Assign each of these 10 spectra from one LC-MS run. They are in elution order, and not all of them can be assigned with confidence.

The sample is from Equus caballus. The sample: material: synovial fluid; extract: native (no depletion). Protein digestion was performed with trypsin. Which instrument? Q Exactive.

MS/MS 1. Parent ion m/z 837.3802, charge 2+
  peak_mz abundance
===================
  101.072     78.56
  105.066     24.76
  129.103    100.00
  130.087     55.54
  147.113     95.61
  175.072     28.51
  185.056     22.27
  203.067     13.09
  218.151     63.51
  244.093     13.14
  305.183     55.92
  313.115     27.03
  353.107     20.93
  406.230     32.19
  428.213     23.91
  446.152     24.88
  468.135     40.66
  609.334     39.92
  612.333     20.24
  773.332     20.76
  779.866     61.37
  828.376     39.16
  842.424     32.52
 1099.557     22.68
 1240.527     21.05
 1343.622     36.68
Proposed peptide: DSQDEEKTEALTSAK with a sodium ion in place of a proton (+21.982 Da); the site is not settled (confidence 90%)
Interpreted peaks: 101.072 = imm(Q) | 129.103 = y1-H2O | 130.087 = y1-NH3 | 147.113 = y1 | 175.072 = a2 | 185.056 = b2-H2O | 203.067 = b2 | 218.151 = y2 | 244.093 = internal-QD | 305.183 = y3 | 313.115 = b3-H2O | 406.230 = y4 | 446.152 = b4 | 779.866 = y14^2 | 828.376 = precursor-H2O^2 | 842.424 = y8 | 1099.557 = y10 | 1343.622 = y12

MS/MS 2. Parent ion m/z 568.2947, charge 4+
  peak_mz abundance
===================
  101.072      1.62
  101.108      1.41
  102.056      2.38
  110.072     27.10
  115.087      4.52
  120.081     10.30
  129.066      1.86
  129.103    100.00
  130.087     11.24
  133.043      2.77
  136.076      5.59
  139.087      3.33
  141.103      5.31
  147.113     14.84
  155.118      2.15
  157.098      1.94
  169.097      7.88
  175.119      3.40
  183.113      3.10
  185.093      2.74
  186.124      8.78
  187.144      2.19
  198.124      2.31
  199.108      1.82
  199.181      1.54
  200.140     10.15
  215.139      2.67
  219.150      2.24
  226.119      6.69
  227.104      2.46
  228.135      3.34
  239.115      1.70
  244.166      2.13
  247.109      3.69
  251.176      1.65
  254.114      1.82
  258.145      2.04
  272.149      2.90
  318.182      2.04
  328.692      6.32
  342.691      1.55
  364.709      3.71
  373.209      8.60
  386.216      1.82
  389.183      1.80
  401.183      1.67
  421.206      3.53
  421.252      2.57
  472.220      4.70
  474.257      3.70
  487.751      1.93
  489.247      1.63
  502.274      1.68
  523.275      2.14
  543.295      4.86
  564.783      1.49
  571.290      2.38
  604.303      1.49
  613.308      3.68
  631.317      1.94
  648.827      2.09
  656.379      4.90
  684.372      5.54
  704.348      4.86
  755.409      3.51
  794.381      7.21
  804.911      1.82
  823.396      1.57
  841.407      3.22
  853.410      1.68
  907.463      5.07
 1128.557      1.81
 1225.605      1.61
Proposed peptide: [Carbamidomethyl]-GKPQYMVLAPSSLHTETPEK (confidence 30%)
Interpreted peaks: 101.072 = imm(Q) | 101.108 = imm(K) | 102.056 = imm(E) | 110.072 = imm(H) | 129.103 = y1-H2O | 130.087 = y1-NH3 | 136.076 = imm(Y) | 147.113 = y1 | 226.119 = b2-NH3 | 258.145 = y2-H2O | 373.209 = y3 | 389.183 = internal-PQY | 421.206 = y7^2 | 474.257 = y4 | 523.275 = b9^2 | 564.783 = y10^2 | 604.303 = y11-H2O^2 | 613.308 = y11^2 | 631.317 = b5 | 648.827 = y12^2 | 704.348 = y6 | 823.396 = y7-H2O | 841.407 = y7 | 1128.557 = y10 | 1225.605 = y11

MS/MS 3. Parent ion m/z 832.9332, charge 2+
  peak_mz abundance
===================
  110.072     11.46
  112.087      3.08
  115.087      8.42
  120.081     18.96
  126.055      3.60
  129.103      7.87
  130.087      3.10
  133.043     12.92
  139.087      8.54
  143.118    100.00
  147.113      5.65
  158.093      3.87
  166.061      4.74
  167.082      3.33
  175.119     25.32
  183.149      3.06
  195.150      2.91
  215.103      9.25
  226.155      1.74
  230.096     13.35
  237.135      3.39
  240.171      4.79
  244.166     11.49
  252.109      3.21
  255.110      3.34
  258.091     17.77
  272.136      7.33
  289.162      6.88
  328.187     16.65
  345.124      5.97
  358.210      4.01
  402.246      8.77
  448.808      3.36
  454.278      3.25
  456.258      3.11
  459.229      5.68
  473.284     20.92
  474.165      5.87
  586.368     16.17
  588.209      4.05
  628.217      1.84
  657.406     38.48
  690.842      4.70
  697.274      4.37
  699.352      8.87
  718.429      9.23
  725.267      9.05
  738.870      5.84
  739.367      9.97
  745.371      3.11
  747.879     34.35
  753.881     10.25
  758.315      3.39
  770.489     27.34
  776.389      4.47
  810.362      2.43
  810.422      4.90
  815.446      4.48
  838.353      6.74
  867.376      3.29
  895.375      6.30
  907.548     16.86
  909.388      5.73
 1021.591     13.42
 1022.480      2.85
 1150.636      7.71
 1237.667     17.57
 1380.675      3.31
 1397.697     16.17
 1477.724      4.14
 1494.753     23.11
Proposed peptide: unidentified

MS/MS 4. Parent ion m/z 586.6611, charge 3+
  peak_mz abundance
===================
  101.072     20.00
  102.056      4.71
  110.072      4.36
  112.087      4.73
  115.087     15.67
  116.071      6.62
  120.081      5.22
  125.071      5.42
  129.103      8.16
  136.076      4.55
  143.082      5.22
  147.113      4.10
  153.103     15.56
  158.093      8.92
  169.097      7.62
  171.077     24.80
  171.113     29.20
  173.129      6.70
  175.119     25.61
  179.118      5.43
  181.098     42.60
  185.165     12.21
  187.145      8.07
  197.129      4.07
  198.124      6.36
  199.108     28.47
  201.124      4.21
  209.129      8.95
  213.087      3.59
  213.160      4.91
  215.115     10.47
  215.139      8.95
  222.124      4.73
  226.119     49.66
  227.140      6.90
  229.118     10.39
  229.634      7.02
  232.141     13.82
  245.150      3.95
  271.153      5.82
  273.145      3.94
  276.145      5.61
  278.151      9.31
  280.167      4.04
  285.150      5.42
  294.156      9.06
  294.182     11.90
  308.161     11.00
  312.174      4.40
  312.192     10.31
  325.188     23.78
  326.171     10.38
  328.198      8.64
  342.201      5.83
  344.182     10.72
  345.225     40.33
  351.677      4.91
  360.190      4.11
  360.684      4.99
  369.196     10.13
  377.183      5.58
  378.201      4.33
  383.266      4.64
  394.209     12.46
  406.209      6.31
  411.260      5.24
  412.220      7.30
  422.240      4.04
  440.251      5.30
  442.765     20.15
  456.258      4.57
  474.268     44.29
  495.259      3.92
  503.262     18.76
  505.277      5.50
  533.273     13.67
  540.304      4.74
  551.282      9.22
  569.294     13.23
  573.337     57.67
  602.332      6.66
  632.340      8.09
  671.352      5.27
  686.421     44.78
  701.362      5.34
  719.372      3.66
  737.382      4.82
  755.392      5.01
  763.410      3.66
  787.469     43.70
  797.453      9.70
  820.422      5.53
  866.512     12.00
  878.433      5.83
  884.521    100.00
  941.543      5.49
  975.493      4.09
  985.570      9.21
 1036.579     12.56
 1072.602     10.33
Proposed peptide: K[Hex]APQVSTPTLVEIGR (confidence 90%)
Interpreted peaks: 101.072 = imm(Q) | 102.056 = imm(E) | 112.087 = imm(R-NH3) | 158.093 = y1-NH3 | 169.097 = internal-AP | 171.113 = internal-IG | 175.119 = y1 | 181.098 = internal-TP-H2O | 185.165 = internal-LV-CO | 187.145 = internal-TL-CO | 197.129 = internal-TL-H2O | 198.124 = internal-PQ-CO | 199.108 = internal-TP | 201.124 = internal-VE-CO | 213.160 = internal-LV | 215.115 = y2-NH3 | 215.139 = internal-TL | 226.119 = internal-PQ | 229.118 = internal-VE | 232.141 = y2 | 285.150 = b4-H2O^2 | 294.156 = b4^2 | 294.182 = internal-PTL-H2O | 312.192 = internal-PTL | 325.188 = internal-PQV | 328.198 = y3-NH3 | 342.201 = internal-LVE | 344.182 = b2-H2O | 345.225 = y3 | 378.201 = b6-H2O^2 | 411.260 = internal-PTLV | 412.220 = internal-PQVS | 442.765 = y8^2 | 456.258 = y4-H2O | 474.268 = y4 | 540.304 = internal-PTLVE | 569.294 = b4-H2O | 573.337 = y5 | 686.421 = y6 | 755.392 = b6-H2O | 787.469 = y7 | 866.512 = y8-H2O | 884.521 = y8 | 985.570 = y9 | 1072.602 = y10

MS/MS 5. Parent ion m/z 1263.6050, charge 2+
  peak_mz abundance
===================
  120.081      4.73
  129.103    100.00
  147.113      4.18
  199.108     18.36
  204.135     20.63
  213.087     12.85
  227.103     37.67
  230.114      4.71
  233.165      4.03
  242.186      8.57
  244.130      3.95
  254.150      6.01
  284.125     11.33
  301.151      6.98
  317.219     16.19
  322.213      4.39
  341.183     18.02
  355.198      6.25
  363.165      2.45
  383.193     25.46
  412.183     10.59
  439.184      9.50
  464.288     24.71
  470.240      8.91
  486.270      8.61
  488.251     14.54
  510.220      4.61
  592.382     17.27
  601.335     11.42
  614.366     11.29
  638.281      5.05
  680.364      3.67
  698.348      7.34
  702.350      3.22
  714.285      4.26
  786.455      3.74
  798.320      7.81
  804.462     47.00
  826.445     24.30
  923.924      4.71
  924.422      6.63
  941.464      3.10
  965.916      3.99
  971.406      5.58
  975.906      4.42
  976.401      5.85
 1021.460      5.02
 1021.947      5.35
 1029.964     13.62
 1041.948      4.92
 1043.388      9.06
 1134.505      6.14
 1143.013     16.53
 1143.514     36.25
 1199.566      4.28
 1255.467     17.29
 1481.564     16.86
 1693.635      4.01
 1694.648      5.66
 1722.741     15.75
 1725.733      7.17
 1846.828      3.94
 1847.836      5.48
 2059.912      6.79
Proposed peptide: LKPEPDAQC[Carbamidomethyl]AAFQEDPDKFLGK + a sodium ion in place of a proton (+21.982 Da) (site open) (confidence 40%)
Interpreted peaks: 120.081 = imm(F) | 129.103 = y1-H2O | 147.113 = y1 | 204.135 = y2 | 242.186 = b2 | 284.125 = internal-PDA | 317.219 = y3 | 322.213 = b3-NH3 | 341.183 = internal-PDK | 355.198 = internal-KPE | 412.183 = internal-PDAQ | 439.184 = internal-PEPD | 464.288 = y4 | 488.251 = internal-PDKF | 510.220 = internal-PEPDA | 592.382 = y5 | 601.335 = internal-PDKFL | 638.281 = internal-PEPDAQ | 680.364 = b6 | 786.455 = y7-H2O | 804.462 = y7 | 923.924 = y16^2 | 924.422 = y16^2 M+1 | 941.464 = y8 | 1029.964 = y18^2 | 1134.505 = y20-NH3^2 | 1143.013 = y20^2 | 1143.514 = y20^2 M+1 | 1722.741 = b15 | 1846.828 = y16 | 1847.836 = y16 M+1

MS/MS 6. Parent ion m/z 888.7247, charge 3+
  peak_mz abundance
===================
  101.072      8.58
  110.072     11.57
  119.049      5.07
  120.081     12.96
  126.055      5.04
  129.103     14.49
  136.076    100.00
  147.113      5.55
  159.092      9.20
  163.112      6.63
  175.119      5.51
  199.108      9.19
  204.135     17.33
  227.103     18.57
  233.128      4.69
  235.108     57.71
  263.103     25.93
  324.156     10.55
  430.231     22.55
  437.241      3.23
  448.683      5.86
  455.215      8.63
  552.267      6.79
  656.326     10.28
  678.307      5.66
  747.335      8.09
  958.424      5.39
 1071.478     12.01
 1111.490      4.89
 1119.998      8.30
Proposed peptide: DFYPPEIDVEWQSNEHPEPEGK plus a sodium ion in place of a proton (+21.982 Da), site not determined (confidence 40%)
Interpreted peaks: 101.072 = imm(Q) | 110.072 = imm(H) | 120.081 = imm(F) | 129.103 = y1-H2O | 136.076 = imm(Y) | 147.113 = y1 | 159.092 = imm(W) | 199.108 = internal-PE-CO | 204.135 = y2 | 227.103 = internal-PE | 235.108 = a2 | 263.103 = b2 | 324.156 = internal-PPE | 430.231 = y4 | 437.241 = internal-PPEI | 656.326 = y6 | 958.424 = y16^2 | 1071.478 = y18^2 | 1111.490 = y19-NH3^2 | 1119.998 = y19^2

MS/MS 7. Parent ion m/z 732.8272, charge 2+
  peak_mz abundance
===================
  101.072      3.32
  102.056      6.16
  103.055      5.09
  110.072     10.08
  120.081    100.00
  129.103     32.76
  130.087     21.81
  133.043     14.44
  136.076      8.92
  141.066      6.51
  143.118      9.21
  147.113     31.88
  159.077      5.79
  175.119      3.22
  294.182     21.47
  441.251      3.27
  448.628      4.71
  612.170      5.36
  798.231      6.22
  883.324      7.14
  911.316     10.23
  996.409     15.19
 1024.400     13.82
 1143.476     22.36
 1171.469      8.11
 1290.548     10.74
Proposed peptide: GEC[Carbamidomethyl]QDEGILFFK with a sodium ion in place of a proton (+21.982 Da) (unlocalised) (confidence 90%)
Interpreted peaks: 101.072 = imm(Q) | 102.056 = imm(E) | 120.081 = imm(F) | 129.103 = y1-H2O | 130.087 = y1-NH3 | 133.043 = imm(C(cam)) | 147.113 = y1 | 294.182 = y2 | 441.251 = y3 | 612.170 = b5 | 798.231 = b7 | 883.324 = a8 | 911.316 = b8 | 996.409 = a9 | 1024.400 = b9 | 1143.476 = a10 | 1171.469 = b10

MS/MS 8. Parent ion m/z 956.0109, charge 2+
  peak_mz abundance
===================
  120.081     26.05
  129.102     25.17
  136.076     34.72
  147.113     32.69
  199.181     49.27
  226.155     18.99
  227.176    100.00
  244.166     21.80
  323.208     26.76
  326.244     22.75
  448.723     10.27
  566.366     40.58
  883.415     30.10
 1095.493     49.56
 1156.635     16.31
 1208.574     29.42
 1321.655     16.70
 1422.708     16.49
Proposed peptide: LLVYTILPDGEVVGDSAK with a sodium ion in place of a proton (+21.982 Da) (unlocalised) (confidence 40%)
Interpreted peaks: 129.102 = y1-H2O | 136.076 = imm(Y) | 147.113 = y1 | 199.181 = a2 | 227.176 = b2 | 326.244 = b3 | 883.415 = y9 | 1095.493 = y11 | 1208.574 = y12 | 1321.655 = y13 | 1422.708 = y14

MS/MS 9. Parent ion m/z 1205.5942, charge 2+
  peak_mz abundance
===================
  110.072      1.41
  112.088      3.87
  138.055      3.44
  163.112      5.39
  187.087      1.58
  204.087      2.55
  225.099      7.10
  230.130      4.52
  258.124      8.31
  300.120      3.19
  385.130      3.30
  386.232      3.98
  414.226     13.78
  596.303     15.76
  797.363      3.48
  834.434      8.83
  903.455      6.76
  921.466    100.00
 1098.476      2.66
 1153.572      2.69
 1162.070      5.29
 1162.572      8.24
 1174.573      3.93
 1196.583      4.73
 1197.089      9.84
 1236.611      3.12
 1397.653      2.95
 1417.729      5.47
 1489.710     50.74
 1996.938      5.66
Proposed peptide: AWRPTAFQSELSDPVELQVAGS, carrying a sodium ion in place of a proton (+21.982 Da) at an undetermined site (confidence 40%)
Interpreted peaks: 112.088 = imm(R-NH3) | 230.130 = a2 | 258.124 = b2 | 300.120 = internal-SDP | 386.232 = a3 | 414.226 = b3 | 903.455 = y9-H2O | 921.466 = y9 | 1174.573 = b10 | 1196.583 = precursor-H2O^2 | 1197.089 = precursor-H2O^2 M+1 | 1236.611 = y12 | 1489.710 = b13 | 1996.938 = y19

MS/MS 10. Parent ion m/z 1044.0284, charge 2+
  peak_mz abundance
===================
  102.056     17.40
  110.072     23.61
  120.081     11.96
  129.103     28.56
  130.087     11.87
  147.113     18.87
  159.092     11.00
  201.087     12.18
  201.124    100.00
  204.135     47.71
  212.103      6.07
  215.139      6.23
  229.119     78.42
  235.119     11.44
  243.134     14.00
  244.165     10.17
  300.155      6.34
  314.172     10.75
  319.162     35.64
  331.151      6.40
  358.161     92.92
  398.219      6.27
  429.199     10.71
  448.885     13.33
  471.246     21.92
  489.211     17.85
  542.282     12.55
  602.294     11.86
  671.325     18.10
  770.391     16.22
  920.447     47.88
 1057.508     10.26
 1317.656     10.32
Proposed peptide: DLEIAEVLFHPNYNIN[Deamidated]GK (confidence 99%)
Interpreted peaks: 102.056 = imm(E) | 110.072 = imm(H) | 120.081 = imm(F) | 129.103 = y1-H2O | 130.087 = y1-NH3 | 147.113 = y1 | 201.087 = internal-AE | 201.124 = a2 | 204.135 = y2 | 212.103 = internal-PN | 215.139 = internal-LE-CO | 229.119 = b2 | 235.119 = internal-HP | 243.134 = internal-LE | 300.155 = internal-AEV | 314.172 = internal-EIA | 319.162 = y3 | 358.161 = b3 | 398.219 = internal-LFH | 471.246 = b4 | 489.211 = internal-PNYN | 542.282 = b5 | 602.294 = internal-PNYNI | 671.325 = b6 | 770.391 = b7 | 920.447 = y8 | 1057.508 = y9 | 1317.656 = y11